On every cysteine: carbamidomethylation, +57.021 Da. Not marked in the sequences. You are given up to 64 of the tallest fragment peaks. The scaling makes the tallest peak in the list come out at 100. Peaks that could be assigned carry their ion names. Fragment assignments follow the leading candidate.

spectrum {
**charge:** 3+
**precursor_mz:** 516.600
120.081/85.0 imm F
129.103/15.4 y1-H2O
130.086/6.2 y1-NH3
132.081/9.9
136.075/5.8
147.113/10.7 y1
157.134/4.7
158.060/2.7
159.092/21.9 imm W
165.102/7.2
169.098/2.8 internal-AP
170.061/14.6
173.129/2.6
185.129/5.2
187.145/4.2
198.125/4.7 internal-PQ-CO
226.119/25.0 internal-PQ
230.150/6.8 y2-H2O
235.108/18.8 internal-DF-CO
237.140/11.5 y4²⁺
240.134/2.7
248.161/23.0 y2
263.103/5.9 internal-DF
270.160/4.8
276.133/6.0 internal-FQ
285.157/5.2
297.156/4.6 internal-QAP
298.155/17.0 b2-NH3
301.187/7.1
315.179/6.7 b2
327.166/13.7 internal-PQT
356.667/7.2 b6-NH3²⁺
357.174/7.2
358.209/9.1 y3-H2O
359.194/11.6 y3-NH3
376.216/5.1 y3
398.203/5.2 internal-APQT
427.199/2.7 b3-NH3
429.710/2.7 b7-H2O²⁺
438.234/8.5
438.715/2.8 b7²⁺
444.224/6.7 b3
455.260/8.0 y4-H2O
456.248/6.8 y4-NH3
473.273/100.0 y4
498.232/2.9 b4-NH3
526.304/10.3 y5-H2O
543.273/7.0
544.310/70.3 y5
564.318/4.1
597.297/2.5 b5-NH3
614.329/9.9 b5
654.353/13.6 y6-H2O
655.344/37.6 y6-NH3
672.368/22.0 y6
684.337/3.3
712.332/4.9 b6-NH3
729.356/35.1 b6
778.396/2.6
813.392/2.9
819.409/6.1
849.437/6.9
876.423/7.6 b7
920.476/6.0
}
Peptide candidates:
1. WKEAVDFQAPQTK (prob. 0.99)
PTMs: none; Elemental formula: C71H106N18O21; Matched intensity: 84%; Taxon: Verticillium dahliae; Measured neutral mass: 1546.778 Da; Stretches of unproven order: W1-K2, A4-V5

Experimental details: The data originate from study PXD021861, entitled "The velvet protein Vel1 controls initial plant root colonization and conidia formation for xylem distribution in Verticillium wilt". In terms of species, the sample is from Verticillium dahliae JR2. Conditions of this sample: strain: JR2; material: mycelium; medium: potato dextrose medium; time: 72 h growth; extract: GFP-Trap affinity pull-down. The proteins were cleaved with trypsin. The peptides were measured on Q Exactive HF. Multiply charged fragments may be listed at their singly charged m/z, since the data were charge-deconvoluted.